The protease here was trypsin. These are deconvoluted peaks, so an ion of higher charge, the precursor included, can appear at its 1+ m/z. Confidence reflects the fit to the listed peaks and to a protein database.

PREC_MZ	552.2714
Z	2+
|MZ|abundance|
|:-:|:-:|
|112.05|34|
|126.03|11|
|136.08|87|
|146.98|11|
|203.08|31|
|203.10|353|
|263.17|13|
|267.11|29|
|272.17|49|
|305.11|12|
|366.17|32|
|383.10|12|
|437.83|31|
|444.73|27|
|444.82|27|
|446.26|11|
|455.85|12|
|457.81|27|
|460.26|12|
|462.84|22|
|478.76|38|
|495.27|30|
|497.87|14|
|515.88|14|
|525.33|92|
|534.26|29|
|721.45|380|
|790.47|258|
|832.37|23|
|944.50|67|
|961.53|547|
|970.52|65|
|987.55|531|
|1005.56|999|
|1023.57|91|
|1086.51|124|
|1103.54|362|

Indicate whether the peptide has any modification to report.
Yes. Present: phosphorylation on S3.

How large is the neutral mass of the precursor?
The m/z less the proton mass (1.00728), all multiplied by 2, is 1102.528 Da.

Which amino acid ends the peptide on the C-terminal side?
Arginine (R).

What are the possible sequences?
NTS[Phospho]PVPRPR
Certainty: 0.98

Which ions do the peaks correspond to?
y4^2 = 263.17, y2 = 272.17, b3 = 383.10, y7^2 = 444.73, y8-98^2 = 446.26, y4 = 525.33, y6 = 721.45, y7-98 = 790.47, b7 = 832.37, parent = 1103.54

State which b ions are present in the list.
b3 and b7.

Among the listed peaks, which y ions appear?
y2, y4, y6 and y7.

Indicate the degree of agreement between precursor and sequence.
By calculation the m/z is 552.2715, which means an error of -0.2 ppm.

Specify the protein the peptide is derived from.
Tyrosine-protein kinase (A0A913YS71), residues 736 to 744.